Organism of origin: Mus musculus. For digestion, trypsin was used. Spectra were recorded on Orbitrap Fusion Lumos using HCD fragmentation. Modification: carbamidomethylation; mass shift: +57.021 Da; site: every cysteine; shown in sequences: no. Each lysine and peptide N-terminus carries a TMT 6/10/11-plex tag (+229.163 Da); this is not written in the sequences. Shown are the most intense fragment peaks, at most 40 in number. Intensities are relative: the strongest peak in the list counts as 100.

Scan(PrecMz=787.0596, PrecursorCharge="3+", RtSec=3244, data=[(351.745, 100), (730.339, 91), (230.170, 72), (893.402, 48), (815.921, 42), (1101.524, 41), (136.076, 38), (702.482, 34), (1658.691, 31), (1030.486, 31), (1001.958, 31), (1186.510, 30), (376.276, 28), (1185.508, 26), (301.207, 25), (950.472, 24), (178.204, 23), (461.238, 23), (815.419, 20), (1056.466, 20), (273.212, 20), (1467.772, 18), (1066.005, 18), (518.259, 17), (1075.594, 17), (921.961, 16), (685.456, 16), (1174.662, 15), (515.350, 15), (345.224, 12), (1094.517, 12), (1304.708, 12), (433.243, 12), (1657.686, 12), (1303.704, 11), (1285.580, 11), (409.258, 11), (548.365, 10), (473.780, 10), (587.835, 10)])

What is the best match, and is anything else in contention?
ACGPDYYEVEEDGIRK, 0.99

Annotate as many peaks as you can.
imm Y: 136.076
whole tag: 230.170
a1: 273.212
b1: 301.207
y4^2+: 351.745
y1: 376.276
y5^2+: 409.258
a2: 433.243
b2: 461.238
y6^2+: 473.780
y2-NH3: 515.350
b3: 518.259
y8^2+: 587.835
y4-NH3: 685.456
y4: 702.482
b5: 730.339
y11^2+: 815.419
b6: 893.402
b7: 1056.466
y7: 1075.594
y8: 1174.662
b8: 1185.508
b8 M+1: 1186.510
y9: 1303.704
y9 M+1: 1304.708
b12: 1657.686

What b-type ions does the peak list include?
b1, b2, b3, b5, b6, b7, b8 and b12.